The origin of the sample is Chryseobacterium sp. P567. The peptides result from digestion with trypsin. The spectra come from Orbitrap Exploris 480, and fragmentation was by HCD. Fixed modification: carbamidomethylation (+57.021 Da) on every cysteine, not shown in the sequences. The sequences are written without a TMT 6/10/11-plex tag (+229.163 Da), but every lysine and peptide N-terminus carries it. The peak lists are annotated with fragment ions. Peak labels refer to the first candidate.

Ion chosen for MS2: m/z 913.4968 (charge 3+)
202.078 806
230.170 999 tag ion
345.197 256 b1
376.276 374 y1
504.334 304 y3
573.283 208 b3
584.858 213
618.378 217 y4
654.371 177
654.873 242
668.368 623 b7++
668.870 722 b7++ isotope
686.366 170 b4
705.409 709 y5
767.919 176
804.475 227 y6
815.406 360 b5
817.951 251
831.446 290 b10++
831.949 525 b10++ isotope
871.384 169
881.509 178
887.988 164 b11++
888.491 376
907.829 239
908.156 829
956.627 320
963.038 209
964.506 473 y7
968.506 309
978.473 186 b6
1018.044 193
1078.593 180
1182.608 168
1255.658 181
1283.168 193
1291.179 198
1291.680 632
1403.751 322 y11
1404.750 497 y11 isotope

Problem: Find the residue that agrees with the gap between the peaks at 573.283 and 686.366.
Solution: Measured gap 113.083 versus residue mass 113.084: a match to leucine or isoleucine (L/I).

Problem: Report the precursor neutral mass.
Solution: Applying (m/z − 1.00728) × 3 yields 2737.469 Da.

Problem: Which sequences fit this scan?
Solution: DNNLEYKPTQICVSNGAK
Estimated probability: 0.99

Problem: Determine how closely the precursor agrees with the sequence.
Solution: Calculated m/z 913.4965 implies an error of +0.3 ppm.